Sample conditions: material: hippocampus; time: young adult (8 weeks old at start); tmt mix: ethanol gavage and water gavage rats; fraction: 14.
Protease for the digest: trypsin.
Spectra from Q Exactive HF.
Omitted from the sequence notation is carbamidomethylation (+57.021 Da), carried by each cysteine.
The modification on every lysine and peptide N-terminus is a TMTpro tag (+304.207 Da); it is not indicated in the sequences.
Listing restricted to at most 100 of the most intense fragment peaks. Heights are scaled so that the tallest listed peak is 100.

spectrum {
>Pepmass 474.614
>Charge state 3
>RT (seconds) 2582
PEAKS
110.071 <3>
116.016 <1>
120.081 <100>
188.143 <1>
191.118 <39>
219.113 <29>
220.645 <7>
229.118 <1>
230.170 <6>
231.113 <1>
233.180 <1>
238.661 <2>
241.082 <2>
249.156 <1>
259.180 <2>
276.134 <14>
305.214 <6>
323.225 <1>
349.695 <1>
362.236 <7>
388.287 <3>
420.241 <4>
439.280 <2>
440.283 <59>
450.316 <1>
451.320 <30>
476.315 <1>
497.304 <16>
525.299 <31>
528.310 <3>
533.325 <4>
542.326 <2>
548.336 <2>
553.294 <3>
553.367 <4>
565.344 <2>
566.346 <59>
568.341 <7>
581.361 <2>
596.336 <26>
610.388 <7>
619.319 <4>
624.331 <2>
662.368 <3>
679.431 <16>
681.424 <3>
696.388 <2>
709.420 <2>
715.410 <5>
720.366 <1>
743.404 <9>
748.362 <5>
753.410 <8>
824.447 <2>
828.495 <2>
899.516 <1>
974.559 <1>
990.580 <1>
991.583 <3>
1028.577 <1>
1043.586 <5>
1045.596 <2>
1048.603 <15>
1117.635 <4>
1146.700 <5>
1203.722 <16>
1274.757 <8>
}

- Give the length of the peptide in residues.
  7 residues in total.

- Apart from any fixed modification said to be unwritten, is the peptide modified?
  No, there is none to report.

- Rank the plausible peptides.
  #1 FAGYIDK: 90%

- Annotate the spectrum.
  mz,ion
451.32,y1
566.35,y2
679.43,y3
899.52,y5
743.40,b4
548.34,y2-18
715.41,a4
120.08,immonium F
305.21,tag ion

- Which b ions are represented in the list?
  b4.

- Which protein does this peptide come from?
  Neurofilament heavy polypeptide (Nefh, P16884), residues 105 to 111.

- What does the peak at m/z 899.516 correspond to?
  Peak m/z 899.516 -> y5: the last 5 residues (GYIDK), charge 1+.

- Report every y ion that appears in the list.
  y1, y2, y3 and y5.